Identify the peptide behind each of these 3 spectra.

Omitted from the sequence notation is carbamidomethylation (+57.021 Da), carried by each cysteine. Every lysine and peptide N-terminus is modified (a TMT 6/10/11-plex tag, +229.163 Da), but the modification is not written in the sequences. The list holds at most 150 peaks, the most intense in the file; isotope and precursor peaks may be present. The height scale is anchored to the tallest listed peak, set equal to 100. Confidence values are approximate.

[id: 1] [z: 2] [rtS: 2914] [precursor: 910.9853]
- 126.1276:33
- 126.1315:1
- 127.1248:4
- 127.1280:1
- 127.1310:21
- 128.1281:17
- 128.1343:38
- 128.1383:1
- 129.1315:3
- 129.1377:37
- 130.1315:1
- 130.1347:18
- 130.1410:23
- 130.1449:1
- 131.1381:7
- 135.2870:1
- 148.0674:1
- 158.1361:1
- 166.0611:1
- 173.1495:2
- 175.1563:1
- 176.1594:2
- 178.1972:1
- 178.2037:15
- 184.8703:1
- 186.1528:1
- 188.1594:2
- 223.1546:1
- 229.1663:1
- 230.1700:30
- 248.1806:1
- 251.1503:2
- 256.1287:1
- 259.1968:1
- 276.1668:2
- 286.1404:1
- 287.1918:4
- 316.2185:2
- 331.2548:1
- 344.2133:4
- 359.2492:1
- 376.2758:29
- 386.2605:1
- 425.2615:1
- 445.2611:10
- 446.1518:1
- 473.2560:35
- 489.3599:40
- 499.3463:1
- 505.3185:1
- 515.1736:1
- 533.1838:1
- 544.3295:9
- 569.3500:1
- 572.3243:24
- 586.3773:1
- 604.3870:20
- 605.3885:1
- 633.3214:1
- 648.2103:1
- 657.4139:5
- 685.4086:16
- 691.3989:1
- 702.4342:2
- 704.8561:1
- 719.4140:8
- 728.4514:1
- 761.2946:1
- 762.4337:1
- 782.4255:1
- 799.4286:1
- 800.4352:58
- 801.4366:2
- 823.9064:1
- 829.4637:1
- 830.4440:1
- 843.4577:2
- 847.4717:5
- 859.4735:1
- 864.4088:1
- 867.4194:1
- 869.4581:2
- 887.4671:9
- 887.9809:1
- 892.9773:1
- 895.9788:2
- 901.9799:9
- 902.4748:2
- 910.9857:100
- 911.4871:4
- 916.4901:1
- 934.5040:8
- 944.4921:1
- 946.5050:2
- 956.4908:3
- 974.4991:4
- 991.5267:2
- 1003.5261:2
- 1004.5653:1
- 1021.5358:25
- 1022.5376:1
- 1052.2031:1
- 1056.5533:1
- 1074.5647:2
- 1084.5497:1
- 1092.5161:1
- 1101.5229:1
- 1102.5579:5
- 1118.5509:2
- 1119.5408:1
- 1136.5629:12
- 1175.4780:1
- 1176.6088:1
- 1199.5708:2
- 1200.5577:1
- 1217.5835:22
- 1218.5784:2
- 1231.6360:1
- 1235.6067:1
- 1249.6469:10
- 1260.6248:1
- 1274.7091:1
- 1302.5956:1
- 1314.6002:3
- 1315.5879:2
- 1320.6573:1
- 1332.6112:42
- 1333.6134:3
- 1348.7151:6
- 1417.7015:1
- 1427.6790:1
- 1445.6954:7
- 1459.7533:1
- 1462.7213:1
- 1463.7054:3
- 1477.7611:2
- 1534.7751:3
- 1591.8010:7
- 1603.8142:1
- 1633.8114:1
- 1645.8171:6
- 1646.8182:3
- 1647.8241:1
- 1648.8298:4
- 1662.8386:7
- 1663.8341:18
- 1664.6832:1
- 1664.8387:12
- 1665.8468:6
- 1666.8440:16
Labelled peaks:
mz,ion
910.9857,precursor^2
800.4352,b6
1332.6112,b11
489.3599,y2
128.1343,reporter
129.1377,reporter
473.2560,b3
126.1276,reporter
230.1700,cleaved tag
376.2758,y1
1021.5358,y7
572.3243,b4
130.1410,reporter
1217.5835,b10
127.1310,reporter
604.3870,y3
130.1347,reporter
128.1281,reporter
685.4086,b5
1136.5629,y8
445.2611,a3
1249.6469,y9
901.9799,precursor-H2O^2
544.3295,a4
887.4671,b7
719.4140,y4
934.5040,y6
131.1381,reporter
1445.6954,b12
1348.7151,y10
657.4139,a5
847.4717,y5
1102.5579,b9
974.4991,b8
287.1918,b1
127.1248,reporter
911.4871,precursor^2 13C
344.2133,b2
1314.6002,b11-H2O
129.1315,reporter
956.4908,b8-H2O
1534.7751,y12
1333.6134,b11 13C
946.5050,a8
902.4748,precursor-H2O^2 13C
316.2185,a2
1003.5261,y7-H2O
1074.5647,a9
1199.5708,b10-H2O
1477.7611,y11
801.4366,b6 13C
1118.5509,y8-H2O
869.4581,b7-H2O
1218.5784,b10 13C
1417.7015,a12
1084.5497,b9-H2O
859.4735,a7
916.4901,y6-H2O
586.3773,y3-H2O
782.4255,b6-H2O
605.3885,y3 13C
446.1518,internal SQDD
130.1315,reporter
1459.7533,y11-H2O
126.1315,reporter
830.4440,y5-NH3
1119.5408,y8-NH3
829.4637,y5-H2O
128.1383,reporter
1022.5376,y7 13C
259.1968,a1
1427.6790,b12-H2O
286.1404,internal GEV
1200.5577,b10-NH3
1231.6360,y9-H2O
130.1449,reporter
359.2492,y1-NH3
127.1280,reporter
Best candidate: GGEVLDSSQDDIK (prob. 99%)
Formula: C71[13C]8H131N17[15N]2O29 | Monoisotopic mass: 1819.9569 Da | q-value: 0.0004 | From protein: ATP-dependent clpX-like chaperone, mitochondrial (Clpx, Q9JHS4) | Location: 272-284 | Taxon: Mus musculus | Precursor neutral mass: 1819.956 Da | Residues the ladder does not order: none

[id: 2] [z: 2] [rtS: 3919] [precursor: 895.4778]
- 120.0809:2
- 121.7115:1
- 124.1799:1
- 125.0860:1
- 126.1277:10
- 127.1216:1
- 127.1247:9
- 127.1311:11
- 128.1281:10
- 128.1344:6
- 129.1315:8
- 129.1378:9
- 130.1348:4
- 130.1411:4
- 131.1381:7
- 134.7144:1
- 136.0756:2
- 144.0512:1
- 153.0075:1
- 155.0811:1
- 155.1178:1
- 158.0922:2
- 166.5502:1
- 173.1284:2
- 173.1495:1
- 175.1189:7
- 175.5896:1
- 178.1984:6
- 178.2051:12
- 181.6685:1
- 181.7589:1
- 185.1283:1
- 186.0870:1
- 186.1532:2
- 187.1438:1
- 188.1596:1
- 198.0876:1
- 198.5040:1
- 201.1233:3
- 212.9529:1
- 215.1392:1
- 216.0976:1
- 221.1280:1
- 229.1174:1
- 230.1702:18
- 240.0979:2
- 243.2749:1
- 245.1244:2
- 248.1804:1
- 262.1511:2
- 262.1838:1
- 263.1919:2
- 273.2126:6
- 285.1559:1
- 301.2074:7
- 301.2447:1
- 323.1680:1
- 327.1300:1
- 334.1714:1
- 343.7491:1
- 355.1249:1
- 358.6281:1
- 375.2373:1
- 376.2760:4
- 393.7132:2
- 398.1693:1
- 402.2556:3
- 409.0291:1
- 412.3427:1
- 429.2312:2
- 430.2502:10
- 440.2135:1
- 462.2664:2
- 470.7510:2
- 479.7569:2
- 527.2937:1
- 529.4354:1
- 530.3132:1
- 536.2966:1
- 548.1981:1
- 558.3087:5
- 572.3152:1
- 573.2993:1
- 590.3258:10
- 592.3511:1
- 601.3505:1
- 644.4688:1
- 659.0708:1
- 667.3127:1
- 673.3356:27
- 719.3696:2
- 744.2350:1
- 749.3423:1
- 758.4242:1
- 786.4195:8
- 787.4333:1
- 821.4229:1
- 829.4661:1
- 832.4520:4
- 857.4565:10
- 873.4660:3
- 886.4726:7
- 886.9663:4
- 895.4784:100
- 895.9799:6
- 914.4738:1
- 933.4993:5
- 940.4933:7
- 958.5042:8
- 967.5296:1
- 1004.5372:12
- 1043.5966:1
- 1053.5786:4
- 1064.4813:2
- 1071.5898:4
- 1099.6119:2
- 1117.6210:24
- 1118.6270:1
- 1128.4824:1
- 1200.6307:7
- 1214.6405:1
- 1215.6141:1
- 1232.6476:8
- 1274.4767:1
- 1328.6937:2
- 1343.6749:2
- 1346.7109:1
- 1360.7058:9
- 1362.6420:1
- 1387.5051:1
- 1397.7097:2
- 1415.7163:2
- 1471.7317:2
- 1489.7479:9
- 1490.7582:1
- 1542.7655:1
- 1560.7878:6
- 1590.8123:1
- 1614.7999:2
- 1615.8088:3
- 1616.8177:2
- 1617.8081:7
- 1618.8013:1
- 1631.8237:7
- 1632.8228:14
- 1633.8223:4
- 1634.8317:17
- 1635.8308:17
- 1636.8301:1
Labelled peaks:
mz,ion
895.4784,precursor^2
673.3356,b4
1117.6210,y10
230.1702,cleaved tag
1004.5372,y9
127.1311,reporter
430.2502,b2
128.1281,reporter
126.1277,reporter
857.4565,b6
590.3258,y5
127.1247,reporter
1489.7479,y13
1360.7058,y12
129.1378,reporter
958.5042,b7
786.4195,b5
1232.6476,y11
129.1315,reporter
175.1189,y1
1200.6307,b9
301.2074,b1
131.1381,reporter
886.4726,precursor-H2O^2
940.4933,b7-H2O
128.1344,reporter
895.9799,precursor^2 13C
273.2126,a1
558.3087,b3
933.4993,y8
1053.5786,b8-H2O
130.1348,reporter
1071.5898,b8
886.9663,precursor-H2O^2 13C
130.1411,reporter
832.4520,y7
201.1233,internal SI
402.2556,a2
1397.7097,b11-H2O
719.3696,y6
245.1244,y2-NH3
173.1284,internal SI-CO
1099.6119,y10-H2O
462.2664,y4
262.1511,y2
1343.6749,y12-NH3
1328.6937,b10
158.0922,y1-NH3
1415.7163,b11
1471.7317,y13-H2O
1118.6270,y10 13C
1215.6141,y11-NH3
573.2993,y5-NH3
1214.6405,y11-H2O
1043.5966,a8
1490.7582,y13 13C
758.4242,a5
530.3132,a3
829.4661,a6
215.1392,internal TL
198.0876,internal QS-H2O
127.1216,reporter
187.1438,internal TL-CO
572.3152,y5-H2O
375.2373,y3
216.0976,internal QS
185.1283,internal IA
229.1174,internal DI
Best candidate: AEQDIATLEQSISR (prob. 99%)
Formula: C72[13C]4H129N20[15N]O28 | Monoisotopic mass: 1788.9420 Da | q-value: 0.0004 | From protein: Leucine-rich repeat flightless-interacting protein 2 (Lrrfip2, Q91WK0) | Location: 334-347 | Taxon: Mus musculus | Precursor neutral mass: 1788.941 Da | Residues the ladder does not order: none

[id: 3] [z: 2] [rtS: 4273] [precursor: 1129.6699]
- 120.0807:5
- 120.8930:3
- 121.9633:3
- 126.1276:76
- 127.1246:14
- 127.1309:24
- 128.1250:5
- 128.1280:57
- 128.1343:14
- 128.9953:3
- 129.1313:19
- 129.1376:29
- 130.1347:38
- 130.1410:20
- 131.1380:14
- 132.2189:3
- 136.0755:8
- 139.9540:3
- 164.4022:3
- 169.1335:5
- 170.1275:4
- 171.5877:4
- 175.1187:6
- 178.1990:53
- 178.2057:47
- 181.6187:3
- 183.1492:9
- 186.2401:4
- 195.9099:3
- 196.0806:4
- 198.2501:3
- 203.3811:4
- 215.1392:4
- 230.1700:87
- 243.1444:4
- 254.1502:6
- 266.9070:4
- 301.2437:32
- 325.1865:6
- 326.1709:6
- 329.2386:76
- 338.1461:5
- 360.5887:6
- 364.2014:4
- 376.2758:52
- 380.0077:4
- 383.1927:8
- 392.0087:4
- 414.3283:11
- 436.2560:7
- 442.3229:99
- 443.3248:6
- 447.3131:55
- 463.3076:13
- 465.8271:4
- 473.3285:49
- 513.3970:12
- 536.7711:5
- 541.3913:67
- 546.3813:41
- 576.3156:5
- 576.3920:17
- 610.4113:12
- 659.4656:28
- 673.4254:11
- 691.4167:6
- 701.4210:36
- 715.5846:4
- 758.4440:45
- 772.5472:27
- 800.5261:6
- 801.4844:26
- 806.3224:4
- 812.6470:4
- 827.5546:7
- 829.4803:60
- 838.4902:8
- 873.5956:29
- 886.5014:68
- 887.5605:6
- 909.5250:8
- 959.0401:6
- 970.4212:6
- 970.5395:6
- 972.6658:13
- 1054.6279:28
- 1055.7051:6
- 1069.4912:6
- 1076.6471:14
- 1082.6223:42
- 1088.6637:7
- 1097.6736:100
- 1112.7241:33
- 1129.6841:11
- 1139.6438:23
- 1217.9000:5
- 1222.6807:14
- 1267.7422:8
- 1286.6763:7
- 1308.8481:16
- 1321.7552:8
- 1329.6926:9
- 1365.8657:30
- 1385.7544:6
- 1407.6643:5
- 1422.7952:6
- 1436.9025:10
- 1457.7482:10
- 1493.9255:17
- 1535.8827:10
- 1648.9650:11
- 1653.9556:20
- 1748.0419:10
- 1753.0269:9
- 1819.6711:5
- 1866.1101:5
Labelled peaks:
mz,ion
1097.6736,precursor-CH4SO^2
442.3229,b2
230.1700,cleaved tag
329.2386,b1
126.1276,reporter
886.5014,b7
541.3913,b3
829.4803,b6
128.1280,reporter
447.3131,y2
376.2758,y1
758.4440,b5
1082.6223,b9
546.3813,y3
130.1347,reporter
701.4210,b4
1112.7241,y9-CH4SO
301.2437,a1
1365.8657,y12-CH4SO
129.1376,reporter
873.5956,y6
659.4656,y4
1054.6279,a9
772.5472,y5
801.4844,a6
127.1309,reporter
1139.6438,b10
130.1410,reporter
1653.9556,y15-CH4SO
129.1313,reporter
1493.9255,y14-CH4SO
1308.8481,y11-CH4SO
127.1246,reporter
128.1343,reporter
131.1380,reporter
1222.6807,b11-CH4SO
972.6658,y7
513.3970,a3
1648.9650,b15-CH4SO
414.3283,a2
673.4254,a4
1535.8827,b14-CH4SO
1436.9025,y13-CH4SO
1748.0419,b16-CH4SO
1753.0269,y16-CH4SO
1321.7552,b12-CH4SO
1286.6763,b11
1385.7544,b12
254.1502,internal GPV
1422.7952,b13-CH4SO
325.1865,internal AGPV
443.3248,b2 13C
1055.7051,y8-CH4SO
1866.1101,y17-CH4SO
128.1250,reporter
215.1392,internal TL
Best candidate: VLVCGAGPVGM(ox)VTLLVAK (prob. 99%)
Formula: C96[13C]8H182N22[15N]2O26S2 | Monoisotopic mass: 2257.3308 Da | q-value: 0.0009 | From protein: Sorbitol dehydrogenase (Sord, Q64442) | Location: 176-193 | Taxon: Mus musculus | Precursor neutral mass: 2257.325 Da | Residues the ladder does not order: P8-V9

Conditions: The sample material stems from Mus musculus. Conditions of this sample: run type: fraction series; material: liver; genotype: Hlcs floxed; time: 24 h fasted; tmt mix: eGFP-injected control and iCre-injected Hlcs liver knockout; fraction: 23. The digesting enzyme was trypsin. Instrument used: Orbitrap Fusion Lumos. Fragmentation used: HCD.